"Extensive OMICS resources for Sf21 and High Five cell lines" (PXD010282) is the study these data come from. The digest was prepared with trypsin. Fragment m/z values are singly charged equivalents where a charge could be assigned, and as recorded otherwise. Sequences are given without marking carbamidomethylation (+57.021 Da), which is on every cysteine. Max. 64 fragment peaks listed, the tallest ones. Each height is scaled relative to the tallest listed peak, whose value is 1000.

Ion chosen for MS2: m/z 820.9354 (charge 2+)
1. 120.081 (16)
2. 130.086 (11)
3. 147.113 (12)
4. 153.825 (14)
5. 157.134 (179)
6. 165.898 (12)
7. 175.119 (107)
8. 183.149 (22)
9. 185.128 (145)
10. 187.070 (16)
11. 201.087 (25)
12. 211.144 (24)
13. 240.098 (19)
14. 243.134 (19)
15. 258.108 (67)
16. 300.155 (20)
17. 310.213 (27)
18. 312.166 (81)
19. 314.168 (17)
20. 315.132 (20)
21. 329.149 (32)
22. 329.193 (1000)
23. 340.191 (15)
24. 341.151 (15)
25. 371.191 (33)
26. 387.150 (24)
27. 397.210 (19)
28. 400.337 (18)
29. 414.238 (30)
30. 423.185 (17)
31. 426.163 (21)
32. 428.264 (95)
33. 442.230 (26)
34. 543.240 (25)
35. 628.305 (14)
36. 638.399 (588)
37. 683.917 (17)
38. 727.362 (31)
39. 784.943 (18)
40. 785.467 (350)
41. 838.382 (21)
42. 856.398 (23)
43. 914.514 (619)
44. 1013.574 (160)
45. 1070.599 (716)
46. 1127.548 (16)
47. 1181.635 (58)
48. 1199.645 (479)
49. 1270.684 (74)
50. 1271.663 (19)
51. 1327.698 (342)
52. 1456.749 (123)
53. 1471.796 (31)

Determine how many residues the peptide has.
It has 16 residues.

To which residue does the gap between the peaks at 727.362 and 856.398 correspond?
It works out to 129.036, which fits glutamate (E) (residue mass 129.043).

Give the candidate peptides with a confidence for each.
ALEGAEGVEFPLVPGR
Certainty: 99%

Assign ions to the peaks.
175.119 y1, 329.193 y3, 428.264 y4, 638.399 y6, 785.467 y7, 914.514 y8, 1013.574 y9, 1070.599 y10, 1199.645 y11, 1270.684 y12, 1327.698 y13, 1456.749 y14, 185.128 b2, 314.168 b3, 371.191 b4, 442.230 b5, 628.305 b7, 727.362 b8, 856.398 b9, 312.166 y3-NH3, 1181.635 y11-H2O, 838.382 b9-H2O, 157.134 a2, 414.238 a5, 183.149 PL-CO internal, 187.070 EG internal, 201.087 AE internal, 211.144 PL internal, 240.098 EGA-H2O internal, 243.134 LE internal, 258.108 EGA internal, 300.155 LEG internal, 310.213 PLV internal, 315.132 GAEG internal, 387.150 EGAE internal, 120.081 imm. F

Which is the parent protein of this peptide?
Reticulon-4-interacting protein 1, mitochondrial (LOC113498437, A0A7E5W0S6, Trichoplusia ni), residues 61 to 76.